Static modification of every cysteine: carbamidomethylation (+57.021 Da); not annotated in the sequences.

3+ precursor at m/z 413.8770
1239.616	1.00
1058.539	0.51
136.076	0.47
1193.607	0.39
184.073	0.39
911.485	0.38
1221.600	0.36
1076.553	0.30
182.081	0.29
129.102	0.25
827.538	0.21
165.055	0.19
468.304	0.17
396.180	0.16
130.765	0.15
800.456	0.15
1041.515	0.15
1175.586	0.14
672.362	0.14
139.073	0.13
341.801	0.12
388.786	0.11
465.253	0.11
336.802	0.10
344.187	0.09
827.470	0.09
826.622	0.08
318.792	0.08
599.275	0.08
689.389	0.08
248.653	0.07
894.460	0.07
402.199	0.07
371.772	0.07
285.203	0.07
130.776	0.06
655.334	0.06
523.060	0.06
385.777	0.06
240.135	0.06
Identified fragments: 182.081: y1 +Y | 285.203: b2 +RK | 672.362: b5 +QMQ | 800.456: b6 +K | 465.253: b7²⁺ +E | 1058.539: b8 +E | 655.334: b5-NH3 | 911.485: b7-H2O | 1041.515: b8-NH3 | 1239.616: p | 136.076: immonium Y
Best hit: RKQMQKEEY
P(correct): 99%
PTMs: none
Elemental formula: C52H86N16O17S
Calculated mass: 1238.6078 Da
Share of listed intensity explained: 44%
Cleavages seen: 5 of 8
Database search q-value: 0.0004
Source protein: Zinc finger RNA-binding protein (ZFR, Q96KR1)
Residues: 637-645
Precursor neutral mass: 1238.609 Da

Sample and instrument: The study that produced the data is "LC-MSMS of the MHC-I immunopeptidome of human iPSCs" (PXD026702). This one is from Homo sapiens. Sample conditions: strain: Fibro-iPSC; material: cells; treatment: interferon gamma; dose: 40 ng/mL; time: 72 hours; extract: MHC class I immunoprecipitation (W6/32). The peptides were measured without protease digestion. Which instrument? Q Exactive HF.